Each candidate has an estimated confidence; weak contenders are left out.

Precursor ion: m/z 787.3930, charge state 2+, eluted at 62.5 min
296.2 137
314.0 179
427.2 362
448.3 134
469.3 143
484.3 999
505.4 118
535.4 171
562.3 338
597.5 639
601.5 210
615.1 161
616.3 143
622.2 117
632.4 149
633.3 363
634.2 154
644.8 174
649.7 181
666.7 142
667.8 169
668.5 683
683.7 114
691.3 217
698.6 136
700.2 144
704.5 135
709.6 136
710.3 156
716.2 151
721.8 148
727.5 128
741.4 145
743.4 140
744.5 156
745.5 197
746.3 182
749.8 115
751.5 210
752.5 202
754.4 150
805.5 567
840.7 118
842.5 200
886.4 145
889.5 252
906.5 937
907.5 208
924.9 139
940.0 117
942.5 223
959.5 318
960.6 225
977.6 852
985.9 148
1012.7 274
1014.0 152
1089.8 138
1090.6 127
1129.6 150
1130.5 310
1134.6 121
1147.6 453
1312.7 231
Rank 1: [Formyl]-LTAIGLATNENGESR
ID confidence: probable, 85%
Close rivals: anything else (unlikely, 15%)
Mods: formylation on the N-terminus
Molecular formula: C64H108N20O26
Mass error: -1.9 ppm
Explained intensity: 50%
Cleavages seen: 10 of 14
Species: Trypanosoma cruzi
Neutral mass: 1572.771 Da
Residues the ladder does not order: L1-T2, A3-I4, G12-E13, S14-R15
Annotation:
y4 448.3
y5 562.3
y6 691.3
y7 805.5
y8 906.5
y9 977.6
y10 1090.6
y11 1147.6
y13^2+ 666.7
b4 427.2
b5 484.3
b6 597.5
b7 668.5
b10 1012.7
b13 1312.7
y11-18 1129.6
b3-18 296.2
b8-18 751.5
y8 M+1 907.5

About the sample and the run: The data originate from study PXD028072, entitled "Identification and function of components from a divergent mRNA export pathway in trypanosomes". Sample species: Trypanosoma cruzi Dm28c. Recorded for this sample: strain: Dm28c; treatment: pull-down bait TceIF4AIII. Protease: trypsin. Instrument for these spectra: LTQ Orbitrap XL ETD. MS2 resolution: low (0.5 m/z tolerance).